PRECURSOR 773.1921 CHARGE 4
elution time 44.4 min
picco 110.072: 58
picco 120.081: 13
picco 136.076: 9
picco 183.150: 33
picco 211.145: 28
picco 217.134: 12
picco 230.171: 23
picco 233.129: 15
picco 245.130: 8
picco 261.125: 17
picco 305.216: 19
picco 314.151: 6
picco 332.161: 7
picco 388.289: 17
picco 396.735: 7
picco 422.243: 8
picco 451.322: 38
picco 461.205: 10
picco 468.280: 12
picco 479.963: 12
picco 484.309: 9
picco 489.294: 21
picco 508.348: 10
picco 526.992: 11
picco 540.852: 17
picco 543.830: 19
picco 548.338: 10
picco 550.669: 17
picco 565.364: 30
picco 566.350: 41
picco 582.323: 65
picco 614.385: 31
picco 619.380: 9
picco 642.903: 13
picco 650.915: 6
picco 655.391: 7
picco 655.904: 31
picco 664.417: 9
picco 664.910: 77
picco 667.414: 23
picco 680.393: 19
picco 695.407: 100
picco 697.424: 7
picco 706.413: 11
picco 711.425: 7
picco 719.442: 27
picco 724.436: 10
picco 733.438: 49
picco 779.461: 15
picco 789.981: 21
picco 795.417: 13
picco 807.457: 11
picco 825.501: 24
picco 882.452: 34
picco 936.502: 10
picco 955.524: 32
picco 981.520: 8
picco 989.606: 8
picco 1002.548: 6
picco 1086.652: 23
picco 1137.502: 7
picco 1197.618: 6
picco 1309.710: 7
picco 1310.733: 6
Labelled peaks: 451.322 [y1]; 566.350 [y2]; 779.461 [y4]; 989.606 [y6]; 1086.652 [y7]; 543.830 [y7^2+]; 468.280 [b1]; 582.323 [b2]; 695.407 [b3]; 955.524 [b5]; 1002.548 [b12^2+]; 548.338 [y2-H2O]; 667.414 [a3]; 422.243 [internal PPLN]; 619.380 [internal AK(+304.21)D]; 706.413 [internal SAK(+304.21)D]; 136.076 [immonium Y]; 305.216 [whole tag]
Peptide call: (+304.21)-YNIPYIETSAK(+304.21)DPPLNVDK(+304.21)
Certainty: 0.99
Molecular formula: C123[13C]21H228N26[15N]6O41
Error: +4.1 ppm
Explained intensity: 35%
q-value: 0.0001
From protein: Ras-related protein M-Ras (Mras, O08989)
Protein positions: 148-166
Species: Mus musculus
Precursor neutral mass: 3088.739 Da

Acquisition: The sample derives from Mus musculus. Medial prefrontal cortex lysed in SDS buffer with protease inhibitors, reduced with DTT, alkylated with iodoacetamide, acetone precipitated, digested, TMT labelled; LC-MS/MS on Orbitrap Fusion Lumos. Experimental condition: material: medial prefrontal cortex. The proteins had been digested by trypsin. Note that the instrument was Orbitrap Fusion Lumos.